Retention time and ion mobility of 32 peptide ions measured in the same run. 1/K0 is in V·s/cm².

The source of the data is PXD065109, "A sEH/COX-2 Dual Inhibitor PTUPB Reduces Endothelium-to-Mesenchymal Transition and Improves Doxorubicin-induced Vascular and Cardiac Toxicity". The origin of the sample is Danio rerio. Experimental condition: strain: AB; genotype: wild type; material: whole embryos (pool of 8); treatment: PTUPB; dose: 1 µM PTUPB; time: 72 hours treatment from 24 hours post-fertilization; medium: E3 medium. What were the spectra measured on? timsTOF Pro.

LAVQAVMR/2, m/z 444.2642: 32.1 min, 1/K0 0.753
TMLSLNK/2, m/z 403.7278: 29.4 min, 1/K0 0.734
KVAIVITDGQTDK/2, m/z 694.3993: 28.9 min, 1/K0 0.951
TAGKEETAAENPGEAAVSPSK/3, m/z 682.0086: 23.0 min, 1/K0 0.824
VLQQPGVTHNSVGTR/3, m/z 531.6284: 24.0 min, 1/K0 0.780
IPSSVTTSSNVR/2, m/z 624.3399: 24.7 min, 1/K0 0.916
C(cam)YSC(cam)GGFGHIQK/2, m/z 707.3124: 26.0 min, 1/K0 0.967
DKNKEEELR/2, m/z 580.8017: 15.4 min, 1/K0 0.862
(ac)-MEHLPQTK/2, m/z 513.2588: 28.5 min, 1/K0 0.820
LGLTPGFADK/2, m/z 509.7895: 58.8 min, 1/K0 0.810
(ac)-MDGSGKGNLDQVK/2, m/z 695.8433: 26.9 min, 1/K0 0.962
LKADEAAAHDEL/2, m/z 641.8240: 25.6 min, 1/K0 0.909
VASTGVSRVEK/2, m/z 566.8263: 19.1 min, 1/K0 0.903
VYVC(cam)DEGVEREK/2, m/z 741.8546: 23.7 min, 1/K0 0.994
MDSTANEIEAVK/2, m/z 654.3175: 28.9 min, 1/K0 0.918
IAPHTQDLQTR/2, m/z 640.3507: 21.8 min, 1/K0 0.885
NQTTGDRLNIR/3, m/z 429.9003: 23.5 min, 1/K0 0.674
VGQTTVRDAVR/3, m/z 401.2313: 21.7 min, 1/K0 0.684
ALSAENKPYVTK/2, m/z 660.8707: 23.1 min, 1/K0 0.937
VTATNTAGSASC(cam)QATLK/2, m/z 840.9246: 23.6 min, 1/K0 1.015
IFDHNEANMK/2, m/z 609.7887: 23.7 min, 1/K0 0.926
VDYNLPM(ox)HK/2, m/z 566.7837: 24.9 min, 1/K0 0.868
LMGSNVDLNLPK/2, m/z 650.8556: 59.1 min, 1/K0 0.907
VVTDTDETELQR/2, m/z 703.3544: 25.3 min, 1/K0 0.940
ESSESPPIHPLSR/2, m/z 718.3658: 28.2 min, 1/K0 0.952
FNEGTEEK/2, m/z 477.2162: 17.7 min, 1/K0 0.778
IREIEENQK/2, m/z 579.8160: 19.0 min, 1/K0 0.872
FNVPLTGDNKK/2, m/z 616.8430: 30.9 min, 1/K0 0.897
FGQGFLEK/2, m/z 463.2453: 34.5 min, 1/K0 0.777
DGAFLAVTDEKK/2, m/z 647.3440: 31.8 min, 1/K0 0.926
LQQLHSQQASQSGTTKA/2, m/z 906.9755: 20.2 min, 1/K0 1.091
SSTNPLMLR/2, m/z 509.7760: 34.3 min, 1/K0 0.811